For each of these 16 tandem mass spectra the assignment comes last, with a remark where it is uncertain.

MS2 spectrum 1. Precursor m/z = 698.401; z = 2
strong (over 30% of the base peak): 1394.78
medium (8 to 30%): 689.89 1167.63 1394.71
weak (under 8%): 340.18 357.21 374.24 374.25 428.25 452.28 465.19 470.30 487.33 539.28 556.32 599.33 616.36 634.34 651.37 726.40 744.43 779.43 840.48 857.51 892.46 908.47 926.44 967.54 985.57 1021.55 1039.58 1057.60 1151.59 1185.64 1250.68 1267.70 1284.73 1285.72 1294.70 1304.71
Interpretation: no reliable match

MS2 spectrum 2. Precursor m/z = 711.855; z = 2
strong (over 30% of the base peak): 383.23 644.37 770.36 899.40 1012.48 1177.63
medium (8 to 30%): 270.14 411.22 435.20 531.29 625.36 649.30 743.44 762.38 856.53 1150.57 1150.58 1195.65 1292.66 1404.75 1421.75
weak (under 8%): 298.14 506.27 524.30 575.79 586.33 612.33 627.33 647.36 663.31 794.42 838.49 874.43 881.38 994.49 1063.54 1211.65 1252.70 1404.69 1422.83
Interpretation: S(-h2o)DLLLEGFNNYR [doubtful, 20%] or SD(-h2o)LLLEGFNNYR [doubtful, 20%] or other [tentative, 60%]
Fragment ions for the leading candidate: a3 270.14, b3 298.14, a4 383.23, b4 411.22, y3-NH3 435.20, b5 524.30, y6 770.36, y7-H2O 881.38, y7 899.40, y8-H2O 994.49, y8 1012.48

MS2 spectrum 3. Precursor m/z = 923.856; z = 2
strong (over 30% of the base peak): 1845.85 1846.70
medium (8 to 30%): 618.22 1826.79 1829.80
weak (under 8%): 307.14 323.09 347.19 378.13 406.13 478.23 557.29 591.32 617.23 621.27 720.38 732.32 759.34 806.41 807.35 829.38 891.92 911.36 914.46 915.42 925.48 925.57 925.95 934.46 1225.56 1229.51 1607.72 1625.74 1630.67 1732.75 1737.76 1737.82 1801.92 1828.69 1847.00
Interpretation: no peptide assigned

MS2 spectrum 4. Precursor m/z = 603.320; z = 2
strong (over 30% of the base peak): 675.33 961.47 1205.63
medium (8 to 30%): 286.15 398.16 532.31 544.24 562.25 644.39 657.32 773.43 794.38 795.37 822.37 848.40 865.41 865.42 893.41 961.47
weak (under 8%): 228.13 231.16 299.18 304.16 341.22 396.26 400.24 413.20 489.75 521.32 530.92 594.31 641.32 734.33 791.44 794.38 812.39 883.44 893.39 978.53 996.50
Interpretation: none found

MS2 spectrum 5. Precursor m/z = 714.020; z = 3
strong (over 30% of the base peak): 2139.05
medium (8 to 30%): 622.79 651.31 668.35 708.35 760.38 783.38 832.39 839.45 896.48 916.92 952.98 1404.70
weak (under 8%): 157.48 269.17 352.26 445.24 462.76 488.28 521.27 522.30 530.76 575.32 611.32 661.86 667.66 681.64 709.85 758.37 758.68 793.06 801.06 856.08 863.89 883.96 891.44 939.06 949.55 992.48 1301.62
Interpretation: no peptide assigned

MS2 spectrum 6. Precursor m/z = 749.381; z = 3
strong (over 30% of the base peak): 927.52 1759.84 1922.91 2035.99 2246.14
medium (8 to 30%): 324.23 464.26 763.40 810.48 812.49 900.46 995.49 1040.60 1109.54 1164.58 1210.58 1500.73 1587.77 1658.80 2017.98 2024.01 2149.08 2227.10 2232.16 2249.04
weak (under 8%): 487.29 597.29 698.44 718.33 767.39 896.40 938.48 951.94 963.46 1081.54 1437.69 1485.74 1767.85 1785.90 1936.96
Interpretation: PILYTASQAC(cam)LQHPDVAAYK [confident, 99%]
Modified residues: carbamidomethylation on C10
Formula: C101H156N26O30S
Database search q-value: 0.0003
Source protein: Catenin alpha-1 (Ctnna1, P26231)
Protein's organism: Mus musculus
Fragment ions: b3 324.23, b4 487.29, y7 763.40, y8 900.46, y13 1500.73, y14 1587.77, y15 1658.80, y16 1759.84, y17 1922.91, b18 1936.96, y18-H2O 2017.98, y18 2035.99, y19 2149.08, parent 2246.14

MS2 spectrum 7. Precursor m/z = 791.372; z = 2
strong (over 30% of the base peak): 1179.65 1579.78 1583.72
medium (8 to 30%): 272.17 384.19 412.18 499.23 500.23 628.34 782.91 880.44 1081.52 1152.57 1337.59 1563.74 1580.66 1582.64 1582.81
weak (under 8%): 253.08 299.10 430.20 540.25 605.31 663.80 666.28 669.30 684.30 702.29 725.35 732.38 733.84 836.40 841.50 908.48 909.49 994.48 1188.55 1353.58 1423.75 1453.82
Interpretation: (cam)-DGSLASNPYSGDLTK [doubtful, 30%] or D(cam)GSLASNPYSGDLTK [doubtful, 10%] or other [tentative, 60%]
Fragment ions for the leading candidate: b3-H2O 299.10, b4-H2O 412.18, b4 430.20, b7-H2O 684.30, y8 880.44, y9 994.48, y10 1081.52, y11 1152.57

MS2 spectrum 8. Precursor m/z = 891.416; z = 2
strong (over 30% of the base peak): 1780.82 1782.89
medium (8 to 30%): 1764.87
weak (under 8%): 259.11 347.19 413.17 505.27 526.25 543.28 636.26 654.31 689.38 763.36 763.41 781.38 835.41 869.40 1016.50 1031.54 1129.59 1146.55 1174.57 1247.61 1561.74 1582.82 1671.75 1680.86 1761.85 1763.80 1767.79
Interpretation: GYQGETDLNDAITEAGK [fairly confident, 90%]
Modified residues: none
Formula: C74H116N20O31
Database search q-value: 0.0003
Source protein: Sorting nexin-9 (Snx9, Q91VH2)
Protein's organism: Mus musculus
Fragment ions: y5 505.27, b6 636.26, y7 689.38, y15++ 781.38, y10 1031.54, y11 1146.55, y12 1247.61, y15 1561.74

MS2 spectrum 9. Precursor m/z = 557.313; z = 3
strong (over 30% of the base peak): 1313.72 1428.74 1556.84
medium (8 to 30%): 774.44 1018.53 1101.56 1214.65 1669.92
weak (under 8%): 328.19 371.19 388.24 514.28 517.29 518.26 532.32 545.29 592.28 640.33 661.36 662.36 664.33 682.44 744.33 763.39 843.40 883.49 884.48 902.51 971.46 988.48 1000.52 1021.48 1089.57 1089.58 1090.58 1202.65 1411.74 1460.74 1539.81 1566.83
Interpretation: LKDVLLQVEDE(cam)RR [tentative, 55%] or other [tentative, 45%]
Fragment ions: internal DVL 328.19, y3 517.29, y5-NH3 744.33, y6-NH3 843.40, y7-NH3 971.46, y7 988.48, y8 1101.56, y9 1214.65, y10 1313.72, y11 1428.74, y12-NH3 1539.81, y12 1556.84, parent 1669.92

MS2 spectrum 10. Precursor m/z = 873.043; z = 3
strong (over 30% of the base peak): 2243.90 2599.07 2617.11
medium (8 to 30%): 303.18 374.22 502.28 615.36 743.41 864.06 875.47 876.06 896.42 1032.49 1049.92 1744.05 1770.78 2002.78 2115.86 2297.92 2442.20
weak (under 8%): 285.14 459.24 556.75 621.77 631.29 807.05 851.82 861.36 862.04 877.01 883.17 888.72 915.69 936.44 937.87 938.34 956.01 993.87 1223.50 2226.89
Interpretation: unidentified

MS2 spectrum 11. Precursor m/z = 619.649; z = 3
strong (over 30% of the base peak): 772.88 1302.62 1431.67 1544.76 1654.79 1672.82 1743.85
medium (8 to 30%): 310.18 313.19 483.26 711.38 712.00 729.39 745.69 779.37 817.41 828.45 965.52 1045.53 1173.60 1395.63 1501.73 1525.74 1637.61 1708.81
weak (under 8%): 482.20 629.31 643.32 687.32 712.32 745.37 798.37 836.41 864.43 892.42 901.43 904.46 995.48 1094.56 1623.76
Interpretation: IAQLEEQVEQEARE(cam)K [doubtful, 35%] or IAQLEEQVEQE(cam)AREK [doubtful, 30%] or IAQLEEQVEQEAREK(cam) [doubtful, 5%] or other [doubtful, 30%]
Fragment ions for the leading candidate: b3 313.19, y12++ 772.88, y6 817.41, y8 1045.53, y9 1173.60, y10 1302.62, y11 1431.67, y12 1544.76, y13 1672.82, y14 1743.85

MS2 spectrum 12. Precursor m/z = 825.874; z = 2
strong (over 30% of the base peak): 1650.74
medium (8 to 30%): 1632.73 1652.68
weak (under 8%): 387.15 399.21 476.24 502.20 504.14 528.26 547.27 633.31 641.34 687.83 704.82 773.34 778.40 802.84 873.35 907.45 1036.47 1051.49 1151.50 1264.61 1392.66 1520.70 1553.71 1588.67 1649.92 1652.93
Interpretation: EEQLDEEHLESHR [fairly confident, 90%]
Modified residues: none
Formula: C67H103N21O28
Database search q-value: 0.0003
Source protein: PALM2-AKAP2 fusion protein (Pakap, O54931)
Protein's organism: Mus musculus
Fragment ions: b3 387.15, y3 399.21, y4 528.26, y5 641.34, y11-H2O++ 687.83, y6 778.40, b7 873.35, y7 907.45, y8 1036.47, y9 1151.50, y10 1264.61, y11 1392.66, parent 1650.74

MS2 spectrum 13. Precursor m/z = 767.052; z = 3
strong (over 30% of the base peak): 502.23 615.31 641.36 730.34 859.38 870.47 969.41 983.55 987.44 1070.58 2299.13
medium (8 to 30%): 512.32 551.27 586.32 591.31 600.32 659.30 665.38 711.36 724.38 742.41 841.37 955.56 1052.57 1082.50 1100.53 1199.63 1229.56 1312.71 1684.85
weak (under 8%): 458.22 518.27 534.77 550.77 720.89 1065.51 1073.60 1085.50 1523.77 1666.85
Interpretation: IRELETQISELQEDLES(-h2o)ER [doubtful, 35%] or IRELETQISELQEDLE(-h2o)SER [doubtful, 25%] or IRELETQISELQEDLESE(-h2o)R [doubtful, 25%]
Source protein: Myosin-9 (Myh9, Q8VDD5)
Protein's organism: Mus musculus
Fragment ions for the leading candidate: internal QISE 458.22, y4 502.23, b4 512.32, y9++ 550.77, b10-H2O++ 591.31, b10++ 600.32, y5 615.31, b5 641.36, b12++ 720.89, y6 730.34, b6 742.41, y7-H2O 841.37, y7 859.38, b7 870.47, a8 955.56, b8 983.55, y8 987.44, b9-H2O 1052.57, b9 1070.58, y9 1100.53, b10 1199.63, y10 1229.56, b11 1312.71, b14-H2O 1666.85, b14 1684.85

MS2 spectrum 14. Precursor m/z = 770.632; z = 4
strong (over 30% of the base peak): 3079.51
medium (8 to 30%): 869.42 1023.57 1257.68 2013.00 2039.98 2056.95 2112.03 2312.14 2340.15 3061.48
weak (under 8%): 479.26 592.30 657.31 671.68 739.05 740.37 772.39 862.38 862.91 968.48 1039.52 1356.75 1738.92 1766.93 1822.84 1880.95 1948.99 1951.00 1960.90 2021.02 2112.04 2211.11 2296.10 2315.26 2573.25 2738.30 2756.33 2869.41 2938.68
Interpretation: (pyro)-EVLADRPLFPHVLC(cam)HNC(cam)AVEFNFGQK [tentative, 40%] or other [tentative, 60%]
Fragment ions: y4 479.26, y11++ 657.31, y6 740.37, y14++ 862.38, y7 869.42, y8 968.48, b9 1023.57, y9 1039.52, b11 1257.68, b12 1356.75, a15 1738.92, b15 1766.93, y15 1822.84, b16 1880.95, y17 2056.95, b18 2112.03, b19 2211.11, a20 2312.14, b20 2340.15, y23-H2O 2738.30, y23 2756.33, y24 2869.41, parent 3079.51

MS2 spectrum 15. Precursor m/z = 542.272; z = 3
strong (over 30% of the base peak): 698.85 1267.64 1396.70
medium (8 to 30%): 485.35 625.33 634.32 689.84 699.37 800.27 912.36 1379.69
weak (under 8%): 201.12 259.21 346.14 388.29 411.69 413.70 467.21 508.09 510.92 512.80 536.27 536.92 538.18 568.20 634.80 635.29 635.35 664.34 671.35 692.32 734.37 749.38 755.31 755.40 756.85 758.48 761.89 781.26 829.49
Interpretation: DLEEDH(cam)AC(cam)IPIKK [tentative, 45%] or DLEE(cam)DHAC(cam)IPIKK [doubtful, 15%] or DLEED(cam)HAC(cam)IPIKK [doubtful, 10%] or other [doubtful, 30%]
Fragment ions for the leading candidate: a2 201.12, y3 388.29, y4 485.35, parent-H2O+++ 536.27, internal EEDH(cam) 568.20, y10-H2O++ 625.33, y10++ 634.32, y11-H2O++ 689.84, y11++ 698.85, y12++ 755.40, y7 829.49, y10 1267.64, y11-NH3 1379.69, y11 1396.70

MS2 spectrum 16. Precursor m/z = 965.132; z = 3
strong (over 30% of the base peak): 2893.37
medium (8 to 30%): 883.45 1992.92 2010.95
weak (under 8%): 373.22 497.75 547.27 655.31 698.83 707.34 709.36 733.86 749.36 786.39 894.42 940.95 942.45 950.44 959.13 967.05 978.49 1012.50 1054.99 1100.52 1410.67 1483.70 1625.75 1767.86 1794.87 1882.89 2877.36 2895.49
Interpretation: AKDQPDGTSLSPAQSPSQSQPPAAC(pam)TPR [doubtful, 35%] or other [leaning, 65%]
Fragment ions: y3 373.22, y9-NH3++ 497.75, y4 547.27, b6 655.31, b14++ 698.83, y14++ 749.36, y7 786.39, y8 883.45, y18++ 940.95, parent-H2O+++ 959.13, b11 1100.52, y13 1410.67, b15 1483.70, y15 1625.75, b19 1882.89, b20-H2O 1992.92, b20 2010.95, parent 2893.37

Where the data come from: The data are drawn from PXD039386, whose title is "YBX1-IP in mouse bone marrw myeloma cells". Source species: Mus musculus. Proteins interacting with YBX1 were immunoprecipitated from total lysate of mouse bone marrow myeloma cells using a YBX1 antibody and identified by mass spectrometry. Sample details: material: bone marrow myeloma cells; treatment: immunoprecipitation with anti-YBX1 antibody; extract: YBX1 immunoprecipitate, in-gel trypsin digest. Proteolysis: trypsin. Setup: Q Exactive HF, CID.